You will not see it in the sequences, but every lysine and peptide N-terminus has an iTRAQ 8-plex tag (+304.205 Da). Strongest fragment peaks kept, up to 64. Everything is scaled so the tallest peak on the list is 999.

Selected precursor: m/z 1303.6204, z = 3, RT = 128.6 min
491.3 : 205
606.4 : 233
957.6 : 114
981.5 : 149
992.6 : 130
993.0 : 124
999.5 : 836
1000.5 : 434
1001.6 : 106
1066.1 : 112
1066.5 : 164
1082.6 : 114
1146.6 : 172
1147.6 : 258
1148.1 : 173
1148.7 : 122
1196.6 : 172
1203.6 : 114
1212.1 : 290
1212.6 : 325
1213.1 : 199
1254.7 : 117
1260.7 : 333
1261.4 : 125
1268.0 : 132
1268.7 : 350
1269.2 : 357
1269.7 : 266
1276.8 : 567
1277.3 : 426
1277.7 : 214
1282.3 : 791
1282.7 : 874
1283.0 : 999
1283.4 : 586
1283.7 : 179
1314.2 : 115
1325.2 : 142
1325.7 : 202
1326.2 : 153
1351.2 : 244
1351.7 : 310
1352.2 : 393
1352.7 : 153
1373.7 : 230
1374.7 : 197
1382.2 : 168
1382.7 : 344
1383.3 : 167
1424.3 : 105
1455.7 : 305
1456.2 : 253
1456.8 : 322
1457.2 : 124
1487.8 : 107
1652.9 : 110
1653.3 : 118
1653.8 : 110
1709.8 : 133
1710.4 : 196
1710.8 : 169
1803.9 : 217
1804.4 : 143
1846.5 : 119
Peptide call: ADN[+0.9840]NFNKEQQNAFYEILNM[+15.9949]PNLNEEQR
Certainty: 50%
Next best: ADNNFN[+0.9840]KEQQNAFYEILNM[+15.9949]PNLNEEQR [15%]; ADNN[+0.9840]FNKEQQNAFYEILNM[+15.9949]PNLNEEQR [10%]; ADNNFNKEQ[+0.9840]QNAFYEILNM[+15.9949]PNLNEEQR [5%]
Marked peaks for the leading candidate: y(8) = 999.5, y(9) = 1146.6, y(10) = 1260.7, y(11) = 1373.7, y(25) 2+ = 1709.8, b(2) = 491.3, b(3) = 606.4, b(6) = 981.5, b(12) 2+ = 992.6, b(13) 2+ = 1066.1, b(14) 2+ = 1147.6, b(15) 2+ = 1212.1, b(16) 2+ = 1268.7, b(17) 2+ = 1325.2, b(18) 2+ = 1382.2, b(19) 2+ = 1455.7, b(25) 2+ = 1803.9, y(8) 13C = 1000.5, y(11) 13C = 1374.7

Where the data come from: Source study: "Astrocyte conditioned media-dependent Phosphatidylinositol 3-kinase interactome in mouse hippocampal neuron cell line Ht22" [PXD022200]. The origin of the sample is Mus musculus. enzyme=trypsin. Instrument used: Orbitrap Fusion. Fragmentation used: CID. Expect fragment mass errors of up to 0.5 m/z.